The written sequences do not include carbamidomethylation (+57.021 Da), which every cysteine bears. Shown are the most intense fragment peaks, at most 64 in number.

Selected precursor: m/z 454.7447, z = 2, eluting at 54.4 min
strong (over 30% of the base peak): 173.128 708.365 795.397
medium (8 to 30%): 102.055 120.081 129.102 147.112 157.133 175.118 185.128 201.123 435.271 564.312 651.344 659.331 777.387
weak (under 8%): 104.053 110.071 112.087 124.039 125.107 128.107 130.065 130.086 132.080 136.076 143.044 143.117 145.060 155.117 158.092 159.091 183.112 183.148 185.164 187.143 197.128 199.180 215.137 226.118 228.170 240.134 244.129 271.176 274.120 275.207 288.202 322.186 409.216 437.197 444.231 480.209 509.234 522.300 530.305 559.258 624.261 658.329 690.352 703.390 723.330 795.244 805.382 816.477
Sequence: LSGSEFLR
Match probability: 99%
Modified residues: none; Bonds covered: 7 of 7; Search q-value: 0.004; Source protein: Uncharacterized protein (AXG93_1299s1150, A0A176WQC0); Protein's organism: Marchantia polymorpha
Assignments:
175.118 → y1
288.202 → y2
435.271 → y3
564.312 → y4
651.344 → y5
708.365 → y6
795.397 → y7
201.123 → b2
158.092 → y1-17
271.176 → y2-17
690.352 → y6-18
777.387 → y7-18
183.112 → b2-18
240.134 → b3-18
173.128 → a2
145.060 → internal-SG
102.055 → E immonium
112.087 → R-17 immonium
120.081 → F immonium

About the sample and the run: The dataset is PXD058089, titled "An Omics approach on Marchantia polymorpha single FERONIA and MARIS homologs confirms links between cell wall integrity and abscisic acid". Sample: Marchantia polymorpha. The sample: run type: fraction series; material: thallus with rhizoids; pooled conditions: Tak-1, Tak-2, Mpfer-1, Mpmri-1; extract: strong cation exchange fractionation; fraction: SCX fraction 8. Protein digestion was performed with trypsin. Which instrument and fragmentation? Q Exactive Plus and HCD.